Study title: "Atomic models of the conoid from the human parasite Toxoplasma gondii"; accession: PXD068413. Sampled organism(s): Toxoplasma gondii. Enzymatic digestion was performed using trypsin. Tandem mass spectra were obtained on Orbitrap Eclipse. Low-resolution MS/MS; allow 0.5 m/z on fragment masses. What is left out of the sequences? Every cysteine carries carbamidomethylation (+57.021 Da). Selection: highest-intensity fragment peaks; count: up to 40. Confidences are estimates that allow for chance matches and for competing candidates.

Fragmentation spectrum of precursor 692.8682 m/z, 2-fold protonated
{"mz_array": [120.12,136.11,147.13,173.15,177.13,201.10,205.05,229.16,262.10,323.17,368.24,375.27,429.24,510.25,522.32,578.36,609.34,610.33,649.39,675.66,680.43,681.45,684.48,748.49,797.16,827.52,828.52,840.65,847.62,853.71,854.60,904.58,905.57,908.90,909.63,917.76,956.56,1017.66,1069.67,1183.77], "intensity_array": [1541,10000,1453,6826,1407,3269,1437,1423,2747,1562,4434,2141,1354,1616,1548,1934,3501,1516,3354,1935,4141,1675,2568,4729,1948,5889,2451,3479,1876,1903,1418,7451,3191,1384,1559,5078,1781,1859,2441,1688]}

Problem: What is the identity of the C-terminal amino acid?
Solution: Lysine [K].

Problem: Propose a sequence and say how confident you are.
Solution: GFYLGVVAVM(ox)GQK
Probability: 0.99
Other candidates: n/a

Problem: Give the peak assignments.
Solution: 136.11: imm. Y, 904.58: y9+, 748.49: y7+, 368.24: b3+, 649.39: y6+, 905.57: y9+ isotope, 578.36: y5+, 847.62: y8+, 1017.66: y10+, 510.25: a5+, 120.12: imm. F, 147.13: y1+, 205.05: b2+, 177.13: a2+